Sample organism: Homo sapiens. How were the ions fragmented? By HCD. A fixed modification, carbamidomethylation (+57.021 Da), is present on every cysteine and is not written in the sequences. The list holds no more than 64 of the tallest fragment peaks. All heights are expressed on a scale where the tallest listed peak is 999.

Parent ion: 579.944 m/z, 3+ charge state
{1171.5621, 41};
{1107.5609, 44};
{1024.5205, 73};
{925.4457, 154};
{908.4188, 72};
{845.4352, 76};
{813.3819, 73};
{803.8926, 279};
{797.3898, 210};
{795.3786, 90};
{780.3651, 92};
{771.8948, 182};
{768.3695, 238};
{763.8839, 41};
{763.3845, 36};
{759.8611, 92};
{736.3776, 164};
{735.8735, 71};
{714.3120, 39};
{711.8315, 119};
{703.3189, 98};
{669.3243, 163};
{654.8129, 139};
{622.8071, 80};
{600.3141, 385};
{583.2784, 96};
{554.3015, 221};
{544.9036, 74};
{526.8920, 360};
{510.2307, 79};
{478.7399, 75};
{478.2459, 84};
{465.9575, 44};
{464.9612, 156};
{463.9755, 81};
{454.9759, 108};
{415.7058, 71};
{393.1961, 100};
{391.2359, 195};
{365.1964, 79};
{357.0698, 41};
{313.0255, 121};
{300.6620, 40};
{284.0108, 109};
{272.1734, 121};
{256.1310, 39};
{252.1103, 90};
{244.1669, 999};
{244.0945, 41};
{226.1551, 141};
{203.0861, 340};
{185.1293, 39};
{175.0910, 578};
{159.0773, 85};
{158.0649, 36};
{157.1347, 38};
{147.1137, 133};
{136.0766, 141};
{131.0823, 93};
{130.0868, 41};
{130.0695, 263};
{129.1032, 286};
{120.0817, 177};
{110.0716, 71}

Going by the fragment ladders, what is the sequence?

Converting the precursor at m/z 579.944 (3+) to neutral mass gives 1736.810 Da.

y ions, from the C-terminus, starting at water plus a proton (19.018):
y1 147.1137: +128.0959 = K
y2 244.1669: +97.0532 = P
y3 391.2359: +147.0690 = F
y4 554.3015: +163.0656 = Y
y5 669.3243: +115.0228 = D
y6 797.3898: +128.0655 = Q
y7 925.4457: +128.0559 = Q
y8 1024.5205: +99.0748 = V
y9 1171.5621: +147.0416 = M(+15.99)
The gap from the last y ion to the whole peptide (MH+) is 566.26, which corresponds to an unresolved gap

b series from the N-terminal end, starting value H+ (1.007):
b2 203.0861: +202.0788 = a gap (could be A + M, or D + S, or T + T, in either order)
b 714.3120: +511.2259 = an unresolved gap
b 813.3819: +99.0699 = V

Between the cleavages of b 203.0861 and y 1171.5621, by the precursor mass: 364.18 = an unresolved gap

These singly charged ions give only part of the sequence: [gap 202.0788][gap 364.18]M(ox)VQQDYFPK.

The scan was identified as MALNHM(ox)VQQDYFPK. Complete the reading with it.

202.0788 Da is MA, whose residues add up to 202.078.
364.18 Da is LNH, whose residues add up to 364.186.
The whole peptide comes to 1736.801 Da, against 1736.810 measured.

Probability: 99%
Peak assignments: 147.1137 -> y1, 244.1669 -> y2, 391.2359 -> y3, 554.3015 -> y4, 669.3243 -> y5, 797.3898 -> y6, 925.4457 -> y7, 1024.5205 -> y8, 1171.5621 -> y9, 654.8129 -> y10++, 711.8315 -> y11++, 768.3695 -> y12++, 803.8926 -> y13++, 203.0861 -> b2, 714.3120 -> b6, 813.3819 -> b7, 129.1032 -> y1-H2O, 130.0868 -> y1-NH3, 226.1551 -> y2-H2O, 780.3651 -> y6-NH3, 908.4188 -> y7-NH3, 1107.5609 -> y9-CH4SO, 622.8071 -> y10-CH4SO++, 703.3189 -> y11-NH3++, 736.3776 -> y12-CH4SO++, 759.8611 -> y12-NH3++, 771.8948 -> y13-CH4SO++, 795.3786 -> b7-H2O, 175.0910 -> a2, 157.1347 -> int. AL-CO, 185.1293 -> int. AL, 244.0945 -> int. QD, 252.1103 -> int. NH, 365.1964 -> int. LNH, 110.0716 -> Imm-H, 120.0817 -> Imm-F, 136.0766 -> Imm-Y